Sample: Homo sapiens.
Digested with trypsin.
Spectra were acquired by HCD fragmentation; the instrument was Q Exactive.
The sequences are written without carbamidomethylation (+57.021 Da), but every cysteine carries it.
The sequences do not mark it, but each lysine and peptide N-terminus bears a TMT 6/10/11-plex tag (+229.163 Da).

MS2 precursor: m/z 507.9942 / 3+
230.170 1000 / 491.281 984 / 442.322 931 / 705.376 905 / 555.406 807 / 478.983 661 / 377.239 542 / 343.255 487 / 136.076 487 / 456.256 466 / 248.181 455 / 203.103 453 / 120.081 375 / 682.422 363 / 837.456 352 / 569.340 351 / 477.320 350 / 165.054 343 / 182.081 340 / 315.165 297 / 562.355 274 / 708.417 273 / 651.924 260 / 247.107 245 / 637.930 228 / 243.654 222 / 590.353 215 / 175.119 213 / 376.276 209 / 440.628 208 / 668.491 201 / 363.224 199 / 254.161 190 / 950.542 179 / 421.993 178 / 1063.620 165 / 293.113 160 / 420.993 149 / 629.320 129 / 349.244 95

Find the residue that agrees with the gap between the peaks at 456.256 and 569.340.
For a gap of 113.084, the match is leucine or isoleucine (L/I), with residue mass 113.084.

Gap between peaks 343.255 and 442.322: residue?
Delta = 99.067; match: valine (V) (residue mass 99.068).

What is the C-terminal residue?
It is serine (S).

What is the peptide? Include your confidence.
LVLLERLPRPS (very high)

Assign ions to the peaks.
203.103 -> y2; 456.256 -> y4; 569.340 -> y5; 363.224 -> y6²⁺; 343.255 -> b1; 442.322 -> b2; 555.406 -> b3; 668.491 -> b4; 477.320 -> b6²⁺; 708.417 -> y6-NH3; 837.456 -> y7-NH3; 950.542 -> y8-NH3; 1063.620 -> y9-NH3; 651.924 -> b9-NH3²⁺; 230.170 -> intact tag